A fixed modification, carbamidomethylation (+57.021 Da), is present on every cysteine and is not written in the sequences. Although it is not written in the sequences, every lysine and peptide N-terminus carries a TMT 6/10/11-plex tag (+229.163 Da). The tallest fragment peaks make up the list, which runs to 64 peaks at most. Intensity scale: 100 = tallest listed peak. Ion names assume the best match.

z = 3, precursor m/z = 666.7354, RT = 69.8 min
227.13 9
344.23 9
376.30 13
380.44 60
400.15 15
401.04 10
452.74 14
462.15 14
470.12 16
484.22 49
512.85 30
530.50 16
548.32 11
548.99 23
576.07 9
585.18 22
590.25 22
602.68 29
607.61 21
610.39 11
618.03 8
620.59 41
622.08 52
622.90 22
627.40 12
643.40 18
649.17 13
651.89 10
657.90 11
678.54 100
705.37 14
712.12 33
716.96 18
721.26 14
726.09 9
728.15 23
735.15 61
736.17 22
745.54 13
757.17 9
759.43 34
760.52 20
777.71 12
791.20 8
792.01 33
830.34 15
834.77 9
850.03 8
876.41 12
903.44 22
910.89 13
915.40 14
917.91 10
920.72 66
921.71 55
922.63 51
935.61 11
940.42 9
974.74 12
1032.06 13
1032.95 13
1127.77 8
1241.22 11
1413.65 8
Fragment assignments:
* 380.44 = b3 2+
* 400.15 = y3-NH3
* 484.22 = b5 2+
* 512.85 = b6 2+
* 530.50 = y4
* 548.32 = b7 2+
* 585.18 = y10 2+
* 620.59 = y11 2+
* 622.08 = b8 2+
* 627.40 = b2-NH3
* 643.40 = y5
* 678.54 = b9 2+
* 726.09 = b10-H2O 2+
* 735.15 = b10 2+
* 759.43 = b3
* 760.52 = b3 isotope
* 830.34 = b4
* 903.44 = y7
* 974.74 = y8
Peptide call: KGDAHGAFLLLLER
Est. probability: 99%
Lower-ranked matches: none
Modifications: only the fixed ones | Formula: C86[13C]8H154N22[15N]2O23 | Theoretical neutral mass: 1997.1828 Da | Matched intensity: 44% | Cleavages seen: 8 of 13 | Protein's organism: Mus musculus | Measured neutral mass: 1997.184 Da | Residues the ladder does not order: K1-D3, L11-R14

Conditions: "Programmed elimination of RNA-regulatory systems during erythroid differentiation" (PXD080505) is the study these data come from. The study covers Homo sapiens and Mus musculus. Sample details: material: sorted blood reticulocytes; method: TMT multiplexed, SPS-MS3 with FAIMS; fraction: BPRP fraction 04. The protease used was trypsin. Dissociation method: CID. Fragment m/z values are accurate only to about 0.5.